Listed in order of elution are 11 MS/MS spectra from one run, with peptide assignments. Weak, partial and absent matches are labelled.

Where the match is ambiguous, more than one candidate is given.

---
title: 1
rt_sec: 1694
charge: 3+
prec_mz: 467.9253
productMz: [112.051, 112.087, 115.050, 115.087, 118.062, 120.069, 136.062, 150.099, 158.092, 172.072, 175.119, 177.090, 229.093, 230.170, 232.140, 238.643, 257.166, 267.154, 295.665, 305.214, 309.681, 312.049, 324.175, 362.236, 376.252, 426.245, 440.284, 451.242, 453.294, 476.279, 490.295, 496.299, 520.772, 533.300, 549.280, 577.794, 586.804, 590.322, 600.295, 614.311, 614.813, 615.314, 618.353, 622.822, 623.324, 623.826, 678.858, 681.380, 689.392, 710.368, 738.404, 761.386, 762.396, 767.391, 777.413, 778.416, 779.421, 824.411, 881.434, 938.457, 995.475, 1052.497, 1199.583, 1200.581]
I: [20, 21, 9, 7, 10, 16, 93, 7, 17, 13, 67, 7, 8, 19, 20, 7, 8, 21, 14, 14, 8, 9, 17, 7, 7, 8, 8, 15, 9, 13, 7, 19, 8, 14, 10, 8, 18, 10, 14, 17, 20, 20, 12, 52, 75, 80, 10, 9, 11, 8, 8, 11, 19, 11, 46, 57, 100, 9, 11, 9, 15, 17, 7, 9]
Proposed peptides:
1) (tmtpro)-GGGGGGGGGAPR(me2)GR, probability 90%
Assigned peaks: imm(R-NH3) (112.087) | y1-NH3 (158.092) | y1 (175.119) | y2 (232.140) | y4++ (257.166) | tag ion (305.214) | b1 (362.236) | b3 (476.279) | y4-NH3 (496.299) | y13++ (520.772) | b4 (533.300) | b5 (590.322) | y7-NH3 (681.380) | y8-NH3 (738.404) | b8 (761.386)

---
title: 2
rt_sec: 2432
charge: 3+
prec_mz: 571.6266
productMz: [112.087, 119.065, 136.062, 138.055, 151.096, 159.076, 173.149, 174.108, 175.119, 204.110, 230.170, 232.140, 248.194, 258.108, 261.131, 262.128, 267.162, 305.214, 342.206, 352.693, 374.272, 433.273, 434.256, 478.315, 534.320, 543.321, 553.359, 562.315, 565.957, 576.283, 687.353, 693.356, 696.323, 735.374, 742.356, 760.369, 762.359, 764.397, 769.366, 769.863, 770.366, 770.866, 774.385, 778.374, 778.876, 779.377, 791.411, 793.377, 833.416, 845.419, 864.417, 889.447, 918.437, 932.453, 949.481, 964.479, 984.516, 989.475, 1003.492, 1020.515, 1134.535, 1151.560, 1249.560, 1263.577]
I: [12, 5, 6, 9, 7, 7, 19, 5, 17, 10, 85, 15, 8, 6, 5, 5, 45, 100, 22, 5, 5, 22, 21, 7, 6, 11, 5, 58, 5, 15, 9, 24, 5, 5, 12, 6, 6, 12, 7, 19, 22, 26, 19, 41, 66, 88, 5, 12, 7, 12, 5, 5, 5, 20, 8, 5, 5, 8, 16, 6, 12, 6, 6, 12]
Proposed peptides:
1) (tmtpro)-QEMASASSSQR(me)GR, probability 85%
Assigned peaks: imm(R-NH3) (112.087) | y1 (175.119) | y2 (232.140) | tag ion (305.214) | y6++ (352.693) | b1 (433.273) | a2 (534.320) | b2 (562.315) | p-NH3+++ (565.957) | y11++ (576.283) | y6-NH3 (687.353) | b3 (693.356) | b4 (764.397) | y7-NH3 (774.385) | y7 (791.411) | b5-H2O (833.416) | y8-NH3 (845.419) | y9-NH3 (932.453) | y9 (949.481) | y10-NH3 (1003.492) | y10 (1020.515) | y11-NH3 (1134.535) | y11 (1151.560) | y12-NH3 (1263.577)

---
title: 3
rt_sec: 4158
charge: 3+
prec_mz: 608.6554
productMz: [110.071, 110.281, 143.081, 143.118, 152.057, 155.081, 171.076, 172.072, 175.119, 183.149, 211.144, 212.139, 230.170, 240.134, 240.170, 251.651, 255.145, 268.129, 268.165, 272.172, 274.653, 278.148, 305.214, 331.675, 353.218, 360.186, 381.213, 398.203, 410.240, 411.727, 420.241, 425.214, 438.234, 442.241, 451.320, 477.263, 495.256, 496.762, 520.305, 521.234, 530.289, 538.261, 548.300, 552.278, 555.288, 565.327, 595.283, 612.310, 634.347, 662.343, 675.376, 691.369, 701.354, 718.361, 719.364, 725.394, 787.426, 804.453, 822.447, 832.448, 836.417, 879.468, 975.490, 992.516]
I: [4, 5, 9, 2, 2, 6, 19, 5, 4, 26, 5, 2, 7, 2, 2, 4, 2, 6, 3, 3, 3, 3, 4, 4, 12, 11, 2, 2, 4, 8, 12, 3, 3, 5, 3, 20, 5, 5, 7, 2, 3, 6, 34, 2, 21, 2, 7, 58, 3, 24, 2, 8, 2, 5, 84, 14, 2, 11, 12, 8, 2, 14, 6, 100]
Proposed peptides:
1) (tmtpro)-DGANGIP(ox)GPIGP(ox)P(ox)GPR, probability 75%
Assigned peaks: internal P(ox)G-CO (143.081) | internal GP (155.081) | internal P(ox)G (171.076) | internal NG (172.072) | y1 (175.119) | internal PI-CO (183.149) | internal PI (211.144) | y2-NH3 (255.145) | internal P(ox)GP (268.129) | internal GPI (268.165) | y2 (272.172) | y5++ (278.148) | tag ion (305.214) | internal IP(ox)GP (381.213) | internal NGIP(ox) (398.203) | y8++ (411.727) | b1 (420.241) | y4-NH3 (425.214) | internal P(ox)GPIG (438.234) | y4 (442.241) | b2 (477.263) | y10++ (496.762) | a3 (520.305) | b3-H2O (530.289) | y5-NH3 (538.261) | b3 (548.300) | y5 (555.288) | y6-NH3 (595.283) | y6 (612.310) | a4 (634.347) | b4 (662.343) | a5 (691.369) | b5-H2O (701.354) | b5 (719.364) | y7 (725.394) | a6 (804.453) | y8 (822.447) | b6 (832.448) | y9 (879.468) | y10-NH3 (975.490) | y10 (992.516)

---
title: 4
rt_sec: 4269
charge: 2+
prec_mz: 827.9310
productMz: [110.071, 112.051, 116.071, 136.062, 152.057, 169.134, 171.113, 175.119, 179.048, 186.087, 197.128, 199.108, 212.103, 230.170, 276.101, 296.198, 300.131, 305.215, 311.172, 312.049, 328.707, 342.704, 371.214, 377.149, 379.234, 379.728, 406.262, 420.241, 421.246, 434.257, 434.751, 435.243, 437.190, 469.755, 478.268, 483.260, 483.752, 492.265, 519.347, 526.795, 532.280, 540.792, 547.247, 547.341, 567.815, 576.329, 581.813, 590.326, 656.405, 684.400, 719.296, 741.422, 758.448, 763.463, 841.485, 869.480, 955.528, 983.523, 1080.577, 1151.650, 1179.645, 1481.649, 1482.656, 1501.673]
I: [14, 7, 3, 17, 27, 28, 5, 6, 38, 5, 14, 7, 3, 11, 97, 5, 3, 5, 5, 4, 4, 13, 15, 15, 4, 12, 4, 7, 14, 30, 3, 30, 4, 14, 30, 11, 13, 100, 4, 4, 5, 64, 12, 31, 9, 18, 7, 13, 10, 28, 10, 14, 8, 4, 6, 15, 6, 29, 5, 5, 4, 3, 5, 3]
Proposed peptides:
1) (tmtpro)-ELHGQNPVVTPC(cam), probability 99%
Assigned peaks: imm(H) (110.071) | internal PV-CO (169.134) | internal TP-CO (171.113) | y1 (179.048) | internal GQ (186.087) | internal PV (197.128) | internal TP (199.108) | internal NP (212.103) | y2 (276.101) | internal PVV (296.198) | internal GQN (300.131) | tag ion (305.215) | internal NPV (311.172) | y3 (377.149) | a1 (406.262) | b1 (434.257) | internal HGQN (437.190) | b6-H2O++ (483.260) | b6-NH3++ (483.752) | b6++ (492.265) | a2 (519.347) | b7-NH3++ (532.280) | b7++ (540.792) | b2 (547.341) | b8-NH3++ (581.813) | b8++ (590.326) | a3 (656.405) | b3 (684.400) | b4 (741.422) | a5 (841.485) | b5 (869.480) | a6 (955.528) | b6 (983.523) | b7 (1080.577) | a8 (1151.650) | b8 (1179.645)

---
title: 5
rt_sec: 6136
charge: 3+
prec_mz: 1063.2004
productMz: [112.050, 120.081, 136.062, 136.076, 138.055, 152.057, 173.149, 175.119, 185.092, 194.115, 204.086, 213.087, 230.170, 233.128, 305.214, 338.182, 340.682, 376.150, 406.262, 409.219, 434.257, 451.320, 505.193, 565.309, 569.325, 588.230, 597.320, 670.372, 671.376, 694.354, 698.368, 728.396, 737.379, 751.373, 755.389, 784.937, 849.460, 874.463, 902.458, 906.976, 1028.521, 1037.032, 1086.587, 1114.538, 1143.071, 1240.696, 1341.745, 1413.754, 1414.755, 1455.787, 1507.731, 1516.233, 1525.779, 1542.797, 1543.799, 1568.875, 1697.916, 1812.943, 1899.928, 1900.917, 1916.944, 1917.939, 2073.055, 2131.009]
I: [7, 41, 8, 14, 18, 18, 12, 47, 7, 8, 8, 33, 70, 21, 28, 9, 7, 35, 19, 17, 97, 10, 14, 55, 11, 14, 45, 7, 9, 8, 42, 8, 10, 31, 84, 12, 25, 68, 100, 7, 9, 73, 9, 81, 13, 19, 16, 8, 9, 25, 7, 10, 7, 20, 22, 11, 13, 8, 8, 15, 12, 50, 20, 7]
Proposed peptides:
1) (tmtpro)-EYTGFPDPYDELNTGK(tmtpro)GEGVAYR isolated at M+1, probability 99%
Assigned peaks: imm(F) (120.081) | imm(Y) (136.076) | y1 (175.119) | internal PD-CO (185.092) | internal PD (213.087) | tag ion (305.214) | y2 (338.182) | internal DPY (376.150) | a1 (406.262) | y3 (409.219) | b1 (434.257) | internal PYDE (505.193) | y5 (565.309) | a2 (569.325) | internal PDPYD (588.230) | b2 (597.320) | a3 (670.372) | y10++ (671.376) | y6 (694.354) | b3 (698.368) | y11++ (728.396) | b4-H2O (737.379) | y7 (751.373) | b4 (755.389) | y12++ (784.937) | y13++ (849.460) | a5 (874.463) | b5 (902.458) | y14++ (906.976) | y16-NH3++ (1028.521) | y16++ (1037.032) | b7 (1114.538) | y18++ (1143.071) | y9 (1240.696) | y10 (1341.745) | y11 (1455.787) | y12 (1568.875) | y13 (1697.916) | y14 (1812.943) | y16 (2073.055)

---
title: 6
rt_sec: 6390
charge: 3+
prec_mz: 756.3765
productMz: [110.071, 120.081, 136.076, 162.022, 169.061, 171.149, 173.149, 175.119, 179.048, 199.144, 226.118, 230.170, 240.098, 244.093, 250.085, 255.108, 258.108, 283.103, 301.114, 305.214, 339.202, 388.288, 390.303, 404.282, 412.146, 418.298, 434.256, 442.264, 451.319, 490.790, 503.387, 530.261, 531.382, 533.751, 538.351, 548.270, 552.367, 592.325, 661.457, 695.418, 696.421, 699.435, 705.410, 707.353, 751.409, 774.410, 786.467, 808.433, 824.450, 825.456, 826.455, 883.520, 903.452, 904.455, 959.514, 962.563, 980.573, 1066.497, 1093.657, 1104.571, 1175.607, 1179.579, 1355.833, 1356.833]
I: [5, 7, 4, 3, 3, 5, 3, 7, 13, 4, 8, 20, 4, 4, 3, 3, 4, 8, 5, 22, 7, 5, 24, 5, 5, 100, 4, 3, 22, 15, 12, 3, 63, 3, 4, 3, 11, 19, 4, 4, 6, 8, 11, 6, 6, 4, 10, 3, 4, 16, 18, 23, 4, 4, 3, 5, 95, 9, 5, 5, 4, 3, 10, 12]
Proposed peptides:
1) (tmtpro)-EGTDSSQGIPQLVSNISAC(cam), probability 85%
Assigned peaks: y1 (179.048) | y2 (250.085) | tag ion (305.214) | b1 (434.256) | b3 (592.325) | b4 (707.353) | b8 (1066.497) | b9 (1179.579)

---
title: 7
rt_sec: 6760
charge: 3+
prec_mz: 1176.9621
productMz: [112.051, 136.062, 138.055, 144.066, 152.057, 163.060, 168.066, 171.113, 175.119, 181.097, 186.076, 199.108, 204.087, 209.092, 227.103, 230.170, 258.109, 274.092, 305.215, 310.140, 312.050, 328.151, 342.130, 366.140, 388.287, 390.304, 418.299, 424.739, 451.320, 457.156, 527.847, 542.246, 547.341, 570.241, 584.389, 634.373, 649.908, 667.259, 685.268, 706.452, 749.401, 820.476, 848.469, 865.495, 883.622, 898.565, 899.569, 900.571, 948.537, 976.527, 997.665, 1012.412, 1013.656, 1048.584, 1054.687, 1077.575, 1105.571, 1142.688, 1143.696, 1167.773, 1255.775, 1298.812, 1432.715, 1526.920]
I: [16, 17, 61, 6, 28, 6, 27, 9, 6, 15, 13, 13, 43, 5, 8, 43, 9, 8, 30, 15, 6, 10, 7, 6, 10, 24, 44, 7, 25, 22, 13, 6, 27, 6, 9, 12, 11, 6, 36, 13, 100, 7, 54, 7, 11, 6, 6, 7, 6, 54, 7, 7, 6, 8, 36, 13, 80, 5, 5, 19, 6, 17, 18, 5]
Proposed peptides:
1) (tmtpro)-IESDVQEPTEPEDDLDIMLGNK(tmtpro)K(tmtpro) isolated at M+1, probability 99%
Assigned peaks: internal LG (171.113) | internal PT-H2O (181.097) | internal PT (199.108) | internal EP-H2O (209.092) | internal EP (227.103) | internal QE (258.109) | tag ion (305.215) | internal EPT-H2O (310.140) | internal EPT (328.151) | internal PED (342.130) | a1 (390.304) | b1 (418.299) | y1 (451.320) | internal PEDD (457.156) | y4++ (527.847) | b2 (547.341) | internal PEDDL (570.241) | y5++ (584.389) | b3 (634.373) | y6++ (649.908) | internal PEDDLD (685.268) | y7++ (706.452) | b4 (749.401) | a5 (820.476) | b5 (848.469) | y2 (883.622) | a6 (948.537) | b6 (976.527) | y3 (997.665) | y13++ (1048.584) | y4 (1054.687) | a7 (1077.575) | b7 (1105.571) | y5 (1167.773) | y6 (1298.812) | b10 (1432.715) | y8 (1526.920)

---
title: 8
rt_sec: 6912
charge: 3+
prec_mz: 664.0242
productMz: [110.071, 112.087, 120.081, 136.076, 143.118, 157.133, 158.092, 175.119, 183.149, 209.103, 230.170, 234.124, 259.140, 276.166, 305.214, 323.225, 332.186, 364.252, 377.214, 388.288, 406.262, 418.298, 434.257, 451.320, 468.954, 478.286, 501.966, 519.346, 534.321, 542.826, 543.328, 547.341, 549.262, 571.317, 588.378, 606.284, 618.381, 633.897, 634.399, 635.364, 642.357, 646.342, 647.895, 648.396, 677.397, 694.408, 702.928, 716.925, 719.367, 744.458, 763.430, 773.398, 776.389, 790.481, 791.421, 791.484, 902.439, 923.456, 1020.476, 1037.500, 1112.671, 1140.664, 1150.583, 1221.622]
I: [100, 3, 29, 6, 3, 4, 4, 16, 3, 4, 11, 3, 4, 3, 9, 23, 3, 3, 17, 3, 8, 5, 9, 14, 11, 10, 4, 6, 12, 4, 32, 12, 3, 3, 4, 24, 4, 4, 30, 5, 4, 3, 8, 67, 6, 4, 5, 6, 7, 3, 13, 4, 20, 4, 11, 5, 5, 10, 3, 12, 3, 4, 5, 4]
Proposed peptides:
1) (tmtpro)-TQEQLALEMAELT(-h2o)AR, probability 25%
2) (tmtpro)-TQEQLALEMAE(-h2o)LTAR, probability 10%
Assigned peaks, assuming the first: imm(R-NH3) (112.087) | y1-NH3 (158.092) | y1 (175.119) | tag ion (305.214) | b1 (406.262) | b2 (534.321) | y5 (571.317) | a3 (635.364) | y6 (642.357) | b3-NH3 (646.342) | a4 (763.430) | y7 (773.398) | b4 (791.421) | y8 (902.439)

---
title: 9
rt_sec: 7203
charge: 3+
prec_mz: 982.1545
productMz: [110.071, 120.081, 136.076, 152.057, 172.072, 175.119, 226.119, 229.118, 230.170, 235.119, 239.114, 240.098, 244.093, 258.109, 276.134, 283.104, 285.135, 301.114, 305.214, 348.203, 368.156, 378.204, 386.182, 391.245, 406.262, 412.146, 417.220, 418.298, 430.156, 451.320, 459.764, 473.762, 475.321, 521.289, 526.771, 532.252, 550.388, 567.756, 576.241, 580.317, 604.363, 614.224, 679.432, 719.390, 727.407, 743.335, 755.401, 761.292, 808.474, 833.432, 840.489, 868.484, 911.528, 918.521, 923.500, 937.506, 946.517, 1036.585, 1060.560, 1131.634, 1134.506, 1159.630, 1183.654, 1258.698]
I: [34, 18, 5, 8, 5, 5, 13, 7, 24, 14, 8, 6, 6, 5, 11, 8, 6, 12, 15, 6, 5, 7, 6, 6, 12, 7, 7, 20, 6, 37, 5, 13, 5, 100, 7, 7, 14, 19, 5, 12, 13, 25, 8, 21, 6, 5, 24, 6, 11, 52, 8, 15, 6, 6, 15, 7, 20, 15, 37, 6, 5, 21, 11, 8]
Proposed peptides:
1) (tmtpro)-TDPHLC(triox)DFLETHFLDEEVK(tmtpro), probability 90%
Assigned peaks: imm(H) (110.071) | imm(F) (120.081) | tag ion (305.214) | internal PHL (348.203) | internal ETH (368.156) | b4++ (378.204) | internal THF (386.182) | b1 (406.262) | y1 (451.320) | b2 (521.289) | y2 (550.388) | b7++ (567.756) | internal PHLC(triox)D (614.224) | y3 (679.432) | a4 (727.407) | b4 (755.401) | internal PHLC(triox)DF (761.292) | y4 (808.474) | a5 (840.489) | b5 (868.484) | y5 (923.500) | y6 (1036.585) | b7 (1134.506) | y7 (1183.654)

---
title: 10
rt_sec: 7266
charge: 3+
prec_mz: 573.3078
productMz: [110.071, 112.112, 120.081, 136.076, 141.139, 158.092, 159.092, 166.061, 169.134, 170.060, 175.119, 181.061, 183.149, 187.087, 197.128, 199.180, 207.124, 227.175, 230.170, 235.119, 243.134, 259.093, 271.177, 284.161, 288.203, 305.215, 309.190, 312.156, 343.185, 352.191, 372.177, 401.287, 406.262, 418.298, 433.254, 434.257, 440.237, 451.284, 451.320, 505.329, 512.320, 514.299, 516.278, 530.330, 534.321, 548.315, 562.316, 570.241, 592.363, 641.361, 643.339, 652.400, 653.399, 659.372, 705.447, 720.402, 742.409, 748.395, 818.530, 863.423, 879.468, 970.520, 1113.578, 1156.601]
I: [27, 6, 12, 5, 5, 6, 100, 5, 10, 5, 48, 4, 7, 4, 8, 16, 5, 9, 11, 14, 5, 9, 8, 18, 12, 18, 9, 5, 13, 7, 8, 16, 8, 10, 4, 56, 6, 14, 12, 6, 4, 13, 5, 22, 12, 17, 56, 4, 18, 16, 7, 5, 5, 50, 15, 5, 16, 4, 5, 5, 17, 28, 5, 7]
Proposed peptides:
1) (tmtpro)-EQWDT(-h2o)IEELIR, probability 85%
Assigned peaks: y1-NH3 (158.092) | imm(W) (159.092) | internal T(-h2o)I-CO (169.134) | y1 (175.119) | internal T(-h2o)I (197.128) | internal LI-CO (199.180) | internal LI (227.175) | internal IE (243.134) | internal EE (259.093) | y2-NH3 (271.177) | y2 (288.203) | tag ion (305.215) | internal DT(-h2o)I (312.156) | internal IEE (372.177) | y3 (401.287) | a1 (406.262) | b1 (434.257) | y4-H2O (512.320) | y4 (530.330) | a2 (534.321) | b2 (562.316) | y5-H2O (641.361) | y5 (659.372) | a3 (720.402) | b3 (748.395) | b4 (863.423) | y8 (970.520) | y9 (1156.601)

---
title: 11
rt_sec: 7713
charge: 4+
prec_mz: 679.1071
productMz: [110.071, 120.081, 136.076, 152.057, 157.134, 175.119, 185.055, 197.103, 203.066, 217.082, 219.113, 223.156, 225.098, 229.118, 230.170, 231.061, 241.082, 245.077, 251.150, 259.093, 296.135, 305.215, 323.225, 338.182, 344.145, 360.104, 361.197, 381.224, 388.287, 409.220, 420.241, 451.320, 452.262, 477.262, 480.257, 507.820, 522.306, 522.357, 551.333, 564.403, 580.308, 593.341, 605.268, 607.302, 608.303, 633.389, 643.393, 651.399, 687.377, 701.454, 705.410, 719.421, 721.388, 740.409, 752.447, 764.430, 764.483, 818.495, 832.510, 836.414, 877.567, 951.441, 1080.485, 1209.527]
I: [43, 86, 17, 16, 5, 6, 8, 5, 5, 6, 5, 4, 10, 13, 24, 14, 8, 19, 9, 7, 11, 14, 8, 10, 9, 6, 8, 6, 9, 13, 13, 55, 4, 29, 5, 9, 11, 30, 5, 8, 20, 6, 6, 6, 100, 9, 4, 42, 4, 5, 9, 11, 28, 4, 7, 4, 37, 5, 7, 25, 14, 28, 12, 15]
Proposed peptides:
1) (tmtpro)-DGMLDDEEFALASHLIEAK(tmtpro) isolated at M+1, probability 99%
Assigned peaks: imm(H) (110.071) | imm(F) (120.081) | internal SH-CO (197.103) | internal DD-CO (203.066) | internal DE-CO (217.082) | internal FA (219.113) | internal HL-CO (223.156) | internal SH (225.098) | internal LD (229.118) | internal DD (231.061) | internal EE-H2O (241.082) | internal DE (245.077) | internal HL (251.150) | internal EE (259.093) | internal ASH (296.135) | tag ion (305.215) | internal SHL (338.182) | internal LDD (344.145) | internal DDE (360.104) | internal LASH (409.220) | b1 (420.241) | y1 (451.320) | b2 (477.262) | y6++ (507.820) | y2 (522.357) | y7++ (551.333) | a3 (580.308) | b3 (608.303) | y3-H2O (633.389) | y9++ (643.393) | y3 (651.399) | b4 (721.388) | y11++ (752.447) | y4 (764.483) | b5 (836.414) | y5 (877.567) | b6 (951.441) | b7 (1080.485) | b8 (1209.527)

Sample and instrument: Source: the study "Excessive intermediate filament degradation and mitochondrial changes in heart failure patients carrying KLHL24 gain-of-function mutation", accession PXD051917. Taxonomy: Homo sapiens. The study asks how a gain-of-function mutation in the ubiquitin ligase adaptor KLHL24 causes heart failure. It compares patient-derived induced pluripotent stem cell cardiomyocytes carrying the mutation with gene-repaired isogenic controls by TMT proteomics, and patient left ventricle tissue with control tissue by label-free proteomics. Digestion was done with trypsin. Mass spectrometer Orbitrap Exploris 480, fragmentation HCD.